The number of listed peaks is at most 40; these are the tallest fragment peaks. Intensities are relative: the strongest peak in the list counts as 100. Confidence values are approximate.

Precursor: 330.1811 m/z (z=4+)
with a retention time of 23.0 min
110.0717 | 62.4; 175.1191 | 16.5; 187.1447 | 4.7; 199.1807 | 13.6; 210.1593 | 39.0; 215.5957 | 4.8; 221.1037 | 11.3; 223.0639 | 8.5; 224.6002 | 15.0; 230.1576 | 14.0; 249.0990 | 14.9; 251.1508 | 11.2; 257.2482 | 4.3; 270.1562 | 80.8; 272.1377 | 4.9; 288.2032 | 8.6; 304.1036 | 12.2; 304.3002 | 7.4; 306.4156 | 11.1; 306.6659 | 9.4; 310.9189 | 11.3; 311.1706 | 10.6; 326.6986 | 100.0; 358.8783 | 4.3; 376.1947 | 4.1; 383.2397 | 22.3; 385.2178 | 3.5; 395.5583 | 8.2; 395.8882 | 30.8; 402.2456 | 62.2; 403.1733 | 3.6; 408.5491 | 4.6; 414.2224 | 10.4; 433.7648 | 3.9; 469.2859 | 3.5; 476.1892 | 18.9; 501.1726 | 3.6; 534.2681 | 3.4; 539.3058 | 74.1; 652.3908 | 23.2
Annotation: 175.1191 y1+ +R, 288.2032 y2+ +L, 402.2456 y3+ +N, 539.3058 y4+ +H, 270.1562 y4++, 652.3908 y5+ +I, 326.6986 y5++, 383.2397 y6++ +I, 433.7648 y7++ +T, 469.2859 y8++ +A, 358.8783 y9+++ +H, 385.2178 y3-NH3+, 251.1508 IH internal, 110.0717 imm. H
Candidate: DQHATIIHNLR, firm
PTMs: none | Molecular formula: C56H92N20O17 | Error: +0.3 ppm | Bond coverage: 9 of 10 | Measured neutral mass: 1316.695 Da

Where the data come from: organism=Homo sapiens. Sample details: strain: U2OS; material: cells; method: Q Exactive HF; fraction: F4. The protease here was trypsin. Frag. method: HCD.